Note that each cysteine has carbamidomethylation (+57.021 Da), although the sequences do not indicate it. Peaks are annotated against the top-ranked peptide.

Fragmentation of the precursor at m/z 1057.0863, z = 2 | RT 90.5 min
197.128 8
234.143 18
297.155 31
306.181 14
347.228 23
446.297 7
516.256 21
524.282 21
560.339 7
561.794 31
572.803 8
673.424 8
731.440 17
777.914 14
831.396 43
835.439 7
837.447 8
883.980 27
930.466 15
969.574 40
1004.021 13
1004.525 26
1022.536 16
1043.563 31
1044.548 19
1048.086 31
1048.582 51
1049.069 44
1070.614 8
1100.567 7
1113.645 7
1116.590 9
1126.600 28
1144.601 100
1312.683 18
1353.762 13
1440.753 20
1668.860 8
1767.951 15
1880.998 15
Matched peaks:
234.143  y2
297.155  int. PAQ
347.228  y3
446.297  y4
516.256  b4
524.282  int. PAQLN
560.339  y5
572.803  b10^2
673.424  y6
831.396  b7
883.980  b16^2
930.466  b8
969.574  y9
1043.563  b9
1048.086  p-H2O^2
1048.582  p-NH3^2
1070.614  y10
1126.600  b10-H2O
1144.601  b10
1312.683  b12
1440.753  b13
Peptide: RPFN(deam)VTDVLTPAQLNVLSK
Confidence: 99%
Mods: deamidation on N4 | Share of listed intensity explained: 66% | Organism: Homo sapiens | Residues whose order the peaks leave open: R1-N4, V5-D7, P11-A12, S18-K19

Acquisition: This one is from Homo sapiens. For digestion, trypsin was used. Precursors were fragmented using HCD.